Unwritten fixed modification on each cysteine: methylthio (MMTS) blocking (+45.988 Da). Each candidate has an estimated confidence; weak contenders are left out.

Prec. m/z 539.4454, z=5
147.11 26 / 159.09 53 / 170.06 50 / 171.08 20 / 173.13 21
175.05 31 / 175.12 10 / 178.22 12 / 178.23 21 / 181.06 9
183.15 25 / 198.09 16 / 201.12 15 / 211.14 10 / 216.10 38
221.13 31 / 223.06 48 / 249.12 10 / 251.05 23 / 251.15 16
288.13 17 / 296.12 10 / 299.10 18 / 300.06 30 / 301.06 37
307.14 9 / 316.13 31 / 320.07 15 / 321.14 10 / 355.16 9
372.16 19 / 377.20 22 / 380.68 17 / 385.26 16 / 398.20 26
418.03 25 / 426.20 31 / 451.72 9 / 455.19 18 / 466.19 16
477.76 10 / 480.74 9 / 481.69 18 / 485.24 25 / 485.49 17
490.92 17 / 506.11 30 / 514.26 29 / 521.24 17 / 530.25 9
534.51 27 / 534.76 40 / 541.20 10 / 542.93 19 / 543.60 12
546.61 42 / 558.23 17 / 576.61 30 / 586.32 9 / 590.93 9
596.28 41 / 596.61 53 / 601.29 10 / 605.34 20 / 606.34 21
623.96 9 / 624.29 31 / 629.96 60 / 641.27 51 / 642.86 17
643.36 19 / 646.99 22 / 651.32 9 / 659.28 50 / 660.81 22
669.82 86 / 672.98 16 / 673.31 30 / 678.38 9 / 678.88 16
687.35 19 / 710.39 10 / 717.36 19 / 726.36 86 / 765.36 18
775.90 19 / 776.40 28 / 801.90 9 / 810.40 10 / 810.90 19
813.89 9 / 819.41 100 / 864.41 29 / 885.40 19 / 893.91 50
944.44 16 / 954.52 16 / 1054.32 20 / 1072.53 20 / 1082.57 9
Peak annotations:
ion	m/z
y1	147.11
imm(W)	159.09
internal-NT-H2O	198.09
internal-NT	216.10
internal-TC-CO	223.06
y4-NH3 2+	249.12
internal-TC	251.05
internal-LH	251.15
a2	288.13
b2	316.13
y3	377.20
y7 2+	451.72
y4	514.26
b5-NH3	541.20
y14 3+	546.61
b5	558.23
y15 3+	596.28
y15 3+ iso1	596.61
y10 2+	601.29
y16 3+	629.96
b6-H2O	641.27
y5	651.32
b6	659.28
y11-H2O 2+	660.81
y11 2+	669.82
y12-H2O 2+	717.36
y12 2+	726.36
y6	765.36
y13 2+	775.90
y13 2+ iso1	776.40
y14-H2O 2+	810.40
y14-NH3 2+	810.90
y14 2+	819.41
y7-NH3	885.40
y15 2+	893.91
y16 2+	944.44
y9	1072.53
Shortlist:
* WEAGNTFTCSVLHEGLHNHHTEK: 99%
Chemical formula: C116H169N35O36S2
Calculated monoisotopic mass: 2692.1911 Da
Bonds covered: 17 of 22
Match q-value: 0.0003
Neutral mass: 2692.191 Da
Termini: one end was not made by the enzyme
Order taken from the database: W1-E2, A3-N5, G15-L16, T21-E22

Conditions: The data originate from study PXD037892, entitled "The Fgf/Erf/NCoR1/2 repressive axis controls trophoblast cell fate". This one is from Mus musculus. The sample: strain: TSGFP trophoblast stem cell line; material: trophoblast stem cells; genotype: Tbl1x-3xFlag overexpression; treatment: PD0325901; dose: 3 µM; extract: anti-FLAG co-immunoprecipitation of nuclear extract, on-bead digest; method: Orbitrap Fusion Lumos. The protease used was trypsin. These are HCD spectra.